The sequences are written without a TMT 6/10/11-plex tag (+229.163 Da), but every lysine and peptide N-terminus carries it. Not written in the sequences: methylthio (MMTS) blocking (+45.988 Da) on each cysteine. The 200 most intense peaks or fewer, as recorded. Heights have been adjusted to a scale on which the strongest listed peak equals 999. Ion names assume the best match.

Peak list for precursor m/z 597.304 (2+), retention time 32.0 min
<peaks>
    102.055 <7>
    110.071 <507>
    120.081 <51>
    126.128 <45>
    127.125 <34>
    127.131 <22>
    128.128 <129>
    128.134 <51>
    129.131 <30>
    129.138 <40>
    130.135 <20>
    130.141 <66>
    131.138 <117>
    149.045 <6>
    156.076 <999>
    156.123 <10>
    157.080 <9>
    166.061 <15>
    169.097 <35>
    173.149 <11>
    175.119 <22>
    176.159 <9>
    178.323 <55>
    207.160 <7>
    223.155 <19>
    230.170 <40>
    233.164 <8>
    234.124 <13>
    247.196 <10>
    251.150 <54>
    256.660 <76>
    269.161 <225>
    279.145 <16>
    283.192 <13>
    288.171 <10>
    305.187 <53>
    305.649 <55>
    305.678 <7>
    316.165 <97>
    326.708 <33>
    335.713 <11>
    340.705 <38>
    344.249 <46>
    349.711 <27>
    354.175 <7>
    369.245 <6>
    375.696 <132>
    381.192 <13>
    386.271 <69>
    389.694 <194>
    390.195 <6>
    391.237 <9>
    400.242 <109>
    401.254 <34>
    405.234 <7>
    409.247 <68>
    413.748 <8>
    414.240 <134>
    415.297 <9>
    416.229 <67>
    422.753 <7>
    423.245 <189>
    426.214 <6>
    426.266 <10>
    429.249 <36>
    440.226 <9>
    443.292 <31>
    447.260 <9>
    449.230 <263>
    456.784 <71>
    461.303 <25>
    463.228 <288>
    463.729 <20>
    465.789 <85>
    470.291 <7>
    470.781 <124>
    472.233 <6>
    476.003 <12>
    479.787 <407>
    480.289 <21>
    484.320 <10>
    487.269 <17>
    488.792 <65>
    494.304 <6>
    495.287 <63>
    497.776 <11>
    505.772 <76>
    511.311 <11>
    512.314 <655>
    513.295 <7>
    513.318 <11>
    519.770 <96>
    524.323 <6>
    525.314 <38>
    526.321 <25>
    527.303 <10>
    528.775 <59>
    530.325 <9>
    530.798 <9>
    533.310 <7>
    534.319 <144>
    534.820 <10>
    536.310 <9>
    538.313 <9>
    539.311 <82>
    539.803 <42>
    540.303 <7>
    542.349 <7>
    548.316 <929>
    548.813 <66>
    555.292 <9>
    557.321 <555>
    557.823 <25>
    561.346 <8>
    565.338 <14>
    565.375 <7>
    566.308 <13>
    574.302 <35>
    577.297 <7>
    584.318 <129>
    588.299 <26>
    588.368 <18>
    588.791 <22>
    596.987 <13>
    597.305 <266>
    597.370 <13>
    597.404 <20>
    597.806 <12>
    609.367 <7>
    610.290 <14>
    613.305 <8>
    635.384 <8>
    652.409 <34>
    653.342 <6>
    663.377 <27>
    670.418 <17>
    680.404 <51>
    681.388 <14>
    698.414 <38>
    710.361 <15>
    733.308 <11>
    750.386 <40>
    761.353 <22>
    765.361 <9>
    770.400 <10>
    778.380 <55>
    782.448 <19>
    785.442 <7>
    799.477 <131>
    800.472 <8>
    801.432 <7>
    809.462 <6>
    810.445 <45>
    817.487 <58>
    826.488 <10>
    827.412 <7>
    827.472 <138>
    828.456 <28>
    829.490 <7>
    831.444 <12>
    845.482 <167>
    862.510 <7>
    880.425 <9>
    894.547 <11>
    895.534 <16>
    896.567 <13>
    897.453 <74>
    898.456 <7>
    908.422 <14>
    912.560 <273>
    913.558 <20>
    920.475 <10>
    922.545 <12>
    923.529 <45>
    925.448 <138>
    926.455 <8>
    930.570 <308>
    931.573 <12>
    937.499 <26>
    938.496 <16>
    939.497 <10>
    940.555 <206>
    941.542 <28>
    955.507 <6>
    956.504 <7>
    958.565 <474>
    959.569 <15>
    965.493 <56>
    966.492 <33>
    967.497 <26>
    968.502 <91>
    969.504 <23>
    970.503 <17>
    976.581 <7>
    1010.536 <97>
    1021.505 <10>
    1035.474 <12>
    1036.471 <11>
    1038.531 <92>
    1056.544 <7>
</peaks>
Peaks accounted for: 110.071 Imm-H, 120.081 Imm-F, 126.128 tag reporter, 127.125 tag reporter, 127.131 tag reporter, 128.128 tag reporter, 128.134 tag reporter, 129.131 tag reporter, 129.138 tag reporter, 130.135 tag reporter, 130.141 tag reporter, 131.138 tag reporter, 156.076 y1, 157.080 y1 13C, 169.097 int PA, 230.170 intact tag, 251.150 y2-18, 269.161 y2, 305.187 b4-98(2+), 316.165 int PAF, 340.705 b5-98(2+), 354.175 b4(2+), 386.271 b1, 389.694 b5(2+), 390.195 b5(2+) 13C, 414.240 b6-98(2+), 415.297 a2, 416.229 y3, 426.266 b2-17, 429.249 int PAFL, 443.292 b2, 463.228 b6(2+), 463.729 b6(2+) 13C, 470.781 b7-98(2+), 487.269 y4, 512.314 b3-98, 513.318 b3-98 13C, 519.770 b7(2+), 548.316 precursor-98(2+), 548.813 precursor-98(2+) 13C, 584.318 y5, 588.299 precursor-18(2+), 588.791 precursor-17(2+), 597.305 precursor(2+), 597.806 precursor(2+) 13C, 609.367 b4-98, 610.290 b3, 653.342 y6-98, 680.404 b5-98, 710.361 y7-98, 733.308 y6-18, 750.386 a5, 761.353 b5-17, 778.380 b5, 827.472 b6-98, 897.453 a6, 898.456 a6 13C, 908.422 b6-17, 925.448 b6, 926.455 b6 13C, 940.555 b7-98, 1010.536 a7, 1021.505 b7-17, 1038.531 b7
Likeliest peptide: RGS(ph)PAFLH
Assignment confidence: 99%
PTMs: phosphorylation on S3
Chemical formula: C48[13C]4H82N14[15N]O15P
Monoisotopic mass: 1192.5957 Da
Protein: Myosin light chain kinase 2, skeletal/cardiac muscle (Mylk2, Q8VCR8)
Protein positions: 159-166
Neutral mass: 1192.593 Da
Stretches of unproven order: none

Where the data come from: Material from Mus musculus was analysed. Digestion protease: trypsin. Mass spectrometer used: Orbitrap Fusion Lumos.